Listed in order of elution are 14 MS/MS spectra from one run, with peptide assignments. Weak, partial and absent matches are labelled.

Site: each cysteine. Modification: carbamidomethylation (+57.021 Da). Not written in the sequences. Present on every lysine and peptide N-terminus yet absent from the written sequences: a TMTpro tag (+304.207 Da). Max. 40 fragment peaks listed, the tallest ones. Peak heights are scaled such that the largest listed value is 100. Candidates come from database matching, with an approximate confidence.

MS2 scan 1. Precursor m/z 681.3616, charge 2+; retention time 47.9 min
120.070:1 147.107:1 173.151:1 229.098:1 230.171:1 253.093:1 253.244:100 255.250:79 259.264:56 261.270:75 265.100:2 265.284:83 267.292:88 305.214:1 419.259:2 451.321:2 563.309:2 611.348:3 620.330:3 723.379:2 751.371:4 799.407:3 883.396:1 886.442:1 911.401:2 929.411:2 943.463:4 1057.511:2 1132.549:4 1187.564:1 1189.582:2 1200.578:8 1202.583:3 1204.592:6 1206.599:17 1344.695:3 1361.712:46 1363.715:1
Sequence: NGSGMCK
Posterior probability: 90%
Other contenders: -
Modified residues: only the fixed ones; Bond coverage: 6 of 6; Neutral mass: 1360.709 Da; Peptide ends: one end was not made by the enzyme
Marked peaks:
120.070 1 unknown
147.107 1 unknown
173.151 1 unknown
229.098 1 unknown
230.171 1 unknown
253.093 1 unknown
253.244 100 unknown
255.250 79 unknown
259.264 56 unknown
261.270 75 unknown
265.100 2 unknown
265.284 83 unknown
267.292 88 unknown
305.214 1 tag ion
419.259 2 b1
451.321 2 y1
563.309 2 b3
611.348 3 y2
620.330 3 b4
723.379 2 a5
751.371 4 b5
799.407 3 y4
883.396 1 unknown
886.442 1 y5
911.401 2 b6
929.411 2 unknown
943.463 4 y6
1057.511 2 unknown
1132.549 4 unknown
1187.564 1 unknown
1189.582 2 unknown
1200.578 8 unknown
1202.583 3 unknown
1204.592 6 unknown
1206.599 17 unknown
1344.695 3 unknown
1361.712 46 p
1363.715 1 unknown

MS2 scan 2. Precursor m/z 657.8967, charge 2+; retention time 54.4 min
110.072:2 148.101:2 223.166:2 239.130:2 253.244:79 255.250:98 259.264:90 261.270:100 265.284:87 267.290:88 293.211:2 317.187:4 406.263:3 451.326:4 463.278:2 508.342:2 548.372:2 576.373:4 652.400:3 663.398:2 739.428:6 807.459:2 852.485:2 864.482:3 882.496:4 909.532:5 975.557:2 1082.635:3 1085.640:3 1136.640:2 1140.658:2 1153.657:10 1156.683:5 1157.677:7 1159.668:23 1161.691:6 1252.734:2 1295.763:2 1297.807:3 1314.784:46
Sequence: TGISGSGK
Posterior probability: 75%
Other contenders: -
Neutral mass: 1313.779 Da
Marked peaks:
110.072 2 unknown
148.101 2 unknown
223.166 2 unknown
239.130 2 unknown
253.244 79 unknown
255.250 98 unknown
259.264 90 unknown
261.270 100 unknown
265.284 87 unknown
267.290 88 unknown
293.211 2 unknown
317.187 4 unknown
406.263 3 b1
451.326 4 y1
463.278 2 b2
508.342 2 y2
548.372 2 a3
576.373 4 b3
652.400 3 y4
663.398 2 b4
739.428 6 y5
807.459 2 b6
852.485 2 unknown
864.482 3 b7
882.496 4 unknown
909.532 5 y7
975.557 2 unknown
1082.635 3 unknown
1085.640 3 unknown
1136.640 2 unknown
1140.658 2 unknown
1153.657 10 unknown
1156.683 5 unknown
1157.677 7 unknown
1159.668 23 unknown
1161.691 6 unknown
1252.734 2 unknown
1295.763 2 unknown
1297.807 3 unknown
1314.784 46 p

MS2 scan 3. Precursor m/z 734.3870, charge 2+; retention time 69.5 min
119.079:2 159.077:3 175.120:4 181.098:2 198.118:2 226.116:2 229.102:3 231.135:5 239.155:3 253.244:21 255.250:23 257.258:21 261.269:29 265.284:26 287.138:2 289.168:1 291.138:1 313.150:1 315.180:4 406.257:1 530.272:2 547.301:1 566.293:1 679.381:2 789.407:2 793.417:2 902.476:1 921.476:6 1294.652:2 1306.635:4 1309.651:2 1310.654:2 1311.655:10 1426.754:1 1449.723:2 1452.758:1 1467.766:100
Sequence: TCINQPQFR
Posterior probability: 90%
Other contenders: -
Modified residues: only the fixed ones; Bond coverage: 6 of 8; Neutral mass: 1466.759 Da; Peptide ends: one end was not made by the enzyme
Marked peaks:
119.079 2 unknown
159.077 3 unknown
175.120 4 y1
181.098 2 unknown
198.118 2 unknown
226.116 2 unknown
229.102 3 unknown
231.135 5 unknown
239.155 3 unknown
253.244 21 unknown
255.250 23 unknown
257.258 21 unknown
261.269 29 unknown
265.284 26 unknown
287.138 2 unknown
289.168 1 unknown
291.138 1 unknown
313.150 1 unknown
315.180 4 unknown
406.257 1 b1
530.272 2 y4-NH3
547.301 1 y4
566.293 1 b2
679.381 2 b3
789.407 2 y6
793.417 2 b4
902.476 1 y7
921.476 6 b5
1294.652 2 unknown
1306.635 4 unknown
1309.651 2 unknown
1310.654 2 unknown
1311.655 10 unknown
1426.754 1 unknown
1449.723 2 unknown
1452.758 1 unknown
1467.766 100 p

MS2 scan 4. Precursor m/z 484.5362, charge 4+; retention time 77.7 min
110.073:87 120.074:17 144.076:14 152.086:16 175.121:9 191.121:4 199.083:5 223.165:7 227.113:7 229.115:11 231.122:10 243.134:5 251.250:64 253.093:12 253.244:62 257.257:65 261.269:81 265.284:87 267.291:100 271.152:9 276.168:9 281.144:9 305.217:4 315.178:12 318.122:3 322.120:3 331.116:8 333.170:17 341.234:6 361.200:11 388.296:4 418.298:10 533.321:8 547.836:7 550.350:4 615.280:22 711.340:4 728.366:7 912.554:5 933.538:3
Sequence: IDKEIISHDTR
Posterior probability: 80%
Other contenders: -
Neutral mass: 1934.116 Da
Marked peaks:
110.073 87 immonium H
120.074 17 unknown
144.076 14 unknown
152.086 16 unknown
175.121 9 y1
191.121 4 unknown
199.083 5 unknown
223.165 7 unknown
227.113 7 unknown
229.115 11 unknown
231.122 10 unknown
243.134 5 unknown
251.250 64 unknown
253.093 12 unknown
253.244 62 unknown
257.257 65 unknown
261.269 81 unknown
265.284 87 unknown
267.291 100 unknown
271.152 9 unknown
276.168 9 y2
281.144 9 unknown
305.217 4 unknown
315.178 12 unknown
318.122 3 unknown
322.120 3 unknown
331.116 8 unknown
333.170 17 unknown
341.234 6 unknown
361.200 11 unknown
388.296 4 unknown
418.298 10 b1
533.321 8 b2
547.836 7 b4^2
550.350 4 unknown
615.280 22 y5
711.340 4 y6-NH3
728.366 7 y6
912.554 5 unknown
933.538 3 unknown

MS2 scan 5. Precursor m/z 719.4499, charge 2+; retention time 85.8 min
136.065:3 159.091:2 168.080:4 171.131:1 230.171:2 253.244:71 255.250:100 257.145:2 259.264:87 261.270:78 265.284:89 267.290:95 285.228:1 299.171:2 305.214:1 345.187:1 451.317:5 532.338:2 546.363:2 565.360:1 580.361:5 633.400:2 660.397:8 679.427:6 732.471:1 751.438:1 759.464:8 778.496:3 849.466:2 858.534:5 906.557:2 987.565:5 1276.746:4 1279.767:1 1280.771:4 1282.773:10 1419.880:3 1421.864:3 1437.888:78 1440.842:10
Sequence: GGLQVVEK
Posterior probability: 80%
Other contenders: -
Neutral mass: 1436.885 Da
Marked peaks:
136.065 3 unknown
159.091 2 unknown
168.080 4 unknown
171.131 1 unknown
230.171 2 unknown
253.244 71 unknown
255.250 100 unknown
257.145 2 unknown
259.264 87 unknown
261.270 78 unknown
265.284 89 unknown
267.290 95 unknown
285.228 1 unknown
299.171 2 unknown
305.214 1 tag ion
345.187 1 unknown
451.317 5 y1
532.338 2 b3
546.363 2 unknown
565.360 1 unknown
580.361 5 y2
633.400 2 unknown
660.397 8 b4
679.427 6 y3
732.471 1 unknown
751.438 1 unknown
759.464 8 b5
778.496 3 y4
849.466 2 unknown
858.534 5 b6
906.557 2 y5
987.565 5 b7
1276.746 4 unknown
1279.767 1 unknown
1280.771 4 unknown
1282.773 10 unknown
1419.880 3 unknown
1421.864 3 unknown
1437.888 78 p
1440.842 10 unknown

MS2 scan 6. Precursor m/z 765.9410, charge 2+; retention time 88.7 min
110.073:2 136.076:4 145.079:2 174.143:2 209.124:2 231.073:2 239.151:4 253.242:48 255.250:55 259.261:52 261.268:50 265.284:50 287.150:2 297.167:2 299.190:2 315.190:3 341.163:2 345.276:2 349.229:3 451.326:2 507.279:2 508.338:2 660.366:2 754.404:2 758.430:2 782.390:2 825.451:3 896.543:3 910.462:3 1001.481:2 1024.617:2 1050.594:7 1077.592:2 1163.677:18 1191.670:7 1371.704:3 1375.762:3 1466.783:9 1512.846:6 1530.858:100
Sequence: SDQFQLGK
Posterior probability: 80%
Other contenders: -
Neutral mass: 1529.867 Da
Marked peaks:
110.073 2 unknown
136.076 4 unknown
145.079 2 unknown
174.143 2 unknown
209.124 2 unknown
231.073 2 unknown
239.151 4 unknown
253.242 48 unknown
255.250 55 unknown
259.261 52 unknown
261.268 50 unknown
265.284 50 unknown
287.150 2 unknown
297.167 2 unknown
299.190 2 unknown
315.190 3 unknown
341.163 2 unknown
345.276 2 unknown
349.229 3 unknown
451.326 2 y1
507.279 2 b2
508.338 2 y2
660.366 2 unknown
754.404 2 a4
758.430 2 unknown
782.390 2 b4
825.451 3 unknown
896.543 3 y5
910.462 3 b5
1001.481 2 unknown
1024.617 2 y6
1050.594 7 unknown
1077.592 2 unknown
1163.677 18 unknown
1191.670 7 unknown
1371.704 3 unknown
1375.762 3 unknown
1466.783 9 unknown
1512.846 6 unknown
1530.858 100 unknown

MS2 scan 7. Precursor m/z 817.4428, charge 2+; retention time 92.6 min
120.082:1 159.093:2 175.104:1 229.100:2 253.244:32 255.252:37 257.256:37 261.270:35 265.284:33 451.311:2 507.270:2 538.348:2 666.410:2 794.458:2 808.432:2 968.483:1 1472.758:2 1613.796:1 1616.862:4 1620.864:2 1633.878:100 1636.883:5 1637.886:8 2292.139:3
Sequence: SDFWQQSK
Posterior probability: 90%
Other contenders: -
Modified residues: only the fixed ones; Bond coverage: 5 of 7; Neutral mass: 1632.871 Da; Peptide ends: one end was not made by the enzyme
Marked peaks:
120.082 1 immonium F
159.093 2 immonium W
175.104 1 unknown
229.100 2 unknown
253.244 32 unknown
255.252 37 unknown
257.256 37 unknown
261.270 35 unknown
265.284 33 unknown
451.311 2 y1
507.270 2 b2
538.348 2 y2
666.410 2 y3
794.458 2 y4
808.432 2 p-H2O^2
968.483 1 b5
1472.758 2 unknown
1613.796 1 unknown
1616.862 4 unknown
1620.864 2 unknown
1633.878 100 p
1636.883 5 unknown
1637.886 8 unknown
2292.139 3 unknown

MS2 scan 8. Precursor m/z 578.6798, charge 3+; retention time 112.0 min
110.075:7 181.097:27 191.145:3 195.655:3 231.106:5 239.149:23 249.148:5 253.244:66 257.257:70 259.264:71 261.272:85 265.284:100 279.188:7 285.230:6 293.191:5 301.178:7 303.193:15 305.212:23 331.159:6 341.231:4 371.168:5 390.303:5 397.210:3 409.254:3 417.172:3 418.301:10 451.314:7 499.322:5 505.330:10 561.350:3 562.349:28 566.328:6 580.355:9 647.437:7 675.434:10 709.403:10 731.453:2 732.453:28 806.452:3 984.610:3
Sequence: ISGLGLT[-18.0106]PEEK
Posterior probability: 85%
Other contenders: -
Modified residues: dehydration on T7; Bond coverage: 9 of 10; Neutral mass: 1733.018 Da
Marked peaks:
110.075 7 unknown
181.097 27 unknown
191.145 3 unknown
195.655 3 unknown
231.106 5 unknown
239.149 23 unknown
249.148 5 unknown
253.244 66 unknown
257.257 70 unknown
259.264 71 unknown
261.272 85 unknown
265.284 100 unknown
279.188 7 unknown
285.230 6 unknown
293.191 5 unknown
301.178 7 unknown
303.193 15 unknown
305.212 23 tag ion
331.159 6 unknown
341.231 4 unknown
371.168 5 unknown
390.303 5 a1
397.210 3 unknown
409.254 3 unknown
417.172 3 unknown
418.301 10 b1
451.314 7 y1
499.322 5 unknown
505.330 10 b2
561.350 3 unknown
562.349 28 b3
566.328 6 unknown
580.355 9 y2
647.437 7 a4
675.434 10 b4
709.403 10 y3
731.453 2 unknown
732.453 28 b5
806.452 3 y4
984.610 3 unknown

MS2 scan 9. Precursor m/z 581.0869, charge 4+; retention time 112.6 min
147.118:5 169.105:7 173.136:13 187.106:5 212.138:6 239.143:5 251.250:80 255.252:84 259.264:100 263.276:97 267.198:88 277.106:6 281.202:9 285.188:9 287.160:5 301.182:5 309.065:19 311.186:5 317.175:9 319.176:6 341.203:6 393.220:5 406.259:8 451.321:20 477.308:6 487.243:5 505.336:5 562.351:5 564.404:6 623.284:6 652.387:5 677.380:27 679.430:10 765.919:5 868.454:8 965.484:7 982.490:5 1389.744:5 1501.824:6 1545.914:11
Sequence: TVGDVNTDRPGLLDLK
Posterior probability: 90%
Other contenders: -
Modified residues: only the fixed ones; Bond coverage: 8 of 15; Neutral mass: 2320.318 Da; Peptide ends: one end was not made by the enzyme
Marked peaks:
147.118 5 unknown
169.105 7 unknown
173.136 13 unknown
187.106 5 unknown
212.138 6 unknown
239.143 5 unknown
251.250 80 unknown
255.252 84 unknown
259.264 100 unknown
263.276 97 unknown
267.198 88 unknown
277.106 6 unknown
281.202 9 unknown
285.188 9 unknown
287.160 5 unknown
301.182 5 unknown
309.065 19 unknown
311.186 5 unknown
317.175 9 unknown
319.176 6 unknown
341.203 6 unknown
393.220 5 unknown
406.259 8 b1
451.321 20 y1
477.308 6 unknown
487.243 5 unknown
505.336 5 b2
562.351 5 b3
564.404 6 y2
623.284 6 unknown
652.387 5 unknown
677.380 27 b4
679.430 10 y3
765.919 5 unknown
868.454 8 unknown
965.484 7 unknown
982.490 5 unknown
1389.744 5 unknown
1501.824 6 unknown
1545.914 11 y11

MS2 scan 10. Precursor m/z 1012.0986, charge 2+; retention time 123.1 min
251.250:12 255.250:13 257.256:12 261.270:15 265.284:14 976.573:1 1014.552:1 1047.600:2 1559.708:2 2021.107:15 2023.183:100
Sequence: TGTSLLVGPVDEVK
Posterior probability: 60%
Other contenders: -
Neutral mass: 2022.183 Da
Marked peaks:
251.250 12 unknown
255.250 13 unknown
257.256 12 unknown
261.270 15 unknown
265.284 14 unknown
976.573 1 unknown
1014.552 1 unknown
1047.600 2 y7
1559.708 2 unknown
2021.107 15 unknown
2023.183 100 p

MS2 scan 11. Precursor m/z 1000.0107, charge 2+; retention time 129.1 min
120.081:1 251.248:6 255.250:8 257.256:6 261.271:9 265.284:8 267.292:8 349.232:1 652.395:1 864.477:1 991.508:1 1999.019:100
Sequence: SIFPDSGNFNVDNIR
Posterior probability: 60%
Other contenders: -
Neutral mass: 1998.007 Da
Marked peaks:
120.081 1 immonium F
251.248 6 unknown
255.250 8 unknown
257.256 6 unknown
261.271 9 unknown
265.284 8 unknown
267.292 8 unknown
349.232 1 unknown
652.395 1 b3
864.477 1 b5
991.508 1 y8
1999.019 100 p

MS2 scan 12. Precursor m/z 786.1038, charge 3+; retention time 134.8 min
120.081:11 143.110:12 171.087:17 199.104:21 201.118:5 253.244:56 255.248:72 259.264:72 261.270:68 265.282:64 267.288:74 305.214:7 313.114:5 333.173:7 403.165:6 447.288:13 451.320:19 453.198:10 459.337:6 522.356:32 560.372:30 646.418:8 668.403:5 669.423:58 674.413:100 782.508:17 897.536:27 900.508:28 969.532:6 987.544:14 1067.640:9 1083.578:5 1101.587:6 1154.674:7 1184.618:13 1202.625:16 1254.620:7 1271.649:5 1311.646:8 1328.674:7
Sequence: AALNPESNTSGLDIFAK
Posterior probability: 99%
Other contenders: -
Modified residues: only the fixed ones; Bond coverage: 13 of 16; Neutral mass: 2355.290 Da; Peptide ends: one end was not made by the enzyme
Marked peaks:
120.081 11 immonium F
143.110 12 unknown
171.087 17 unknown
199.104 21 unknown
201.118 5 unknown
253.244 56 unknown
255.248 72 unknown
259.264 72 unknown
261.270 68 unknown
265.282 64 unknown
267.288 74 unknown
305.214 7 tag ion
313.114 5 unknown
333.173 7 unknown
403.165 6 unknown
447.288 13 b2
451.320 19 y1
453.198 10 unknown
459.337 6 unknown
522.356 32 y2
560.372 30 b3
646.418 8 a4
668.403 5 unknown
669.423 58 y3
674.413 100 b4
782.508 17 y4
897.536 27 y5
900.508 28 b6
969.532 6 b7-H2O
987.544 14 b7
1067.640 9 y7
1083.578 5 b8-H2O
1101.587 6 b8
1154.674 7 y8
1184.618 13 b9-H2O
1202.625 16 b9
1254.620 7 unknown
1271.649 5 b10-H2O
1311.646 8 unknown
1328.674 7 b11-H2O

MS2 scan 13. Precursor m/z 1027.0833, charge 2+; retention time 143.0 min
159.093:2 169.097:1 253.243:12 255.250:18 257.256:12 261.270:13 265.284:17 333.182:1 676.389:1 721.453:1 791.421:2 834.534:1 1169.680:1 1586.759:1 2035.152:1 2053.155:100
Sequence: TAAQDLWELAAQK
Posterior probability: 90%
Other contenders: -
Modified residues: only the fixed ones; Bond coverage: 4 of 12; Neutral mass: 2052.152 Da; Peptide ends: one end was not made by the enzyme
Marked peaks:
159.093 2 immonium W
169.097 1 unknown
253.243 12 unknown
255.250 18 unknown
257.256 12 unknown
261.270 13 unknown
265.284 17 unknown
333.182 1 unknown
676.389 1 b4
721.453 1 y4
791.421 2 b5
834.534 1 y5
1169.680 1 unknown
1586.759 1 unknown
2035.152 1 unknown
2053.155 100 p

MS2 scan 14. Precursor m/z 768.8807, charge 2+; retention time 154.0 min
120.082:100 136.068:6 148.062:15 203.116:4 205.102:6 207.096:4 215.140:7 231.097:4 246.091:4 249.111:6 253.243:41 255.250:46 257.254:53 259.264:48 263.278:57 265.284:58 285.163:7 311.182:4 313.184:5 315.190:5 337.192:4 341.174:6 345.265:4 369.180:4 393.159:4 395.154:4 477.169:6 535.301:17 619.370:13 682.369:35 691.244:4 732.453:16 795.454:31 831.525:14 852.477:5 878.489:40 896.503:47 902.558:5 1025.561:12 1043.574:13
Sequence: TEFLTFMNTE
Posterior probability: 99%
Other contenders: -
Modified residues: only the fixed ones; Bond coverage: 7 of 9; Neutral mass: 1535.747 Da; Peptide ends: one end was not made by the enzyme
Marked peaks:
120.082 100 immonium F
136.068 6 unknown
148.062 15 y1
203.116 4 unknown
205.102 6 unknown
207.096 4 unknown
215.140 7 internal LT
231.097 4 y2-H2O
246.091 4 internal MN
249.111 6 y2
253.243 41 unknown
255.250 46 unknown
257.254 53 unknown
259.264 48 unknown
263.278 57 unknown
265.284 58 unknown
285.163 7 unknown
311.182 4 unknown
313.184 5 unknown
315.190 5 unknown
337.192 4 unknown
341.174 6 unknown
345.265 4 unknown
369.180 4 unknown
393.159 4 internal FMN
395.154 4 unknown
477.169 6 y4-NH3
535.301 17 b2
619.370 13 unknown
682.369 35 b3
691.244 4 unknown
732.453 16 unknown
795.454 31 b4
831.525 14 unknown
852.477 5 unknown
878.489 40 b5-H2O
896.503 47 b5
902.558 5 unknown
1025.561 12 b6-H2O
1043.574 13 b6

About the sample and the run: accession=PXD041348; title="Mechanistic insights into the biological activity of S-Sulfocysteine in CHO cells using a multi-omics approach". Biological source: Cricetulus griseus. Conditions of this sample: run type: fraction series; strain: CHO-K1 GS; material: cells; extract: tryptic peptides, high pH reversed-phase fraction; fraction: fraction 3. Proteolysis was carried out with trypsin. The instrument in this experiment was timsTOF Pro.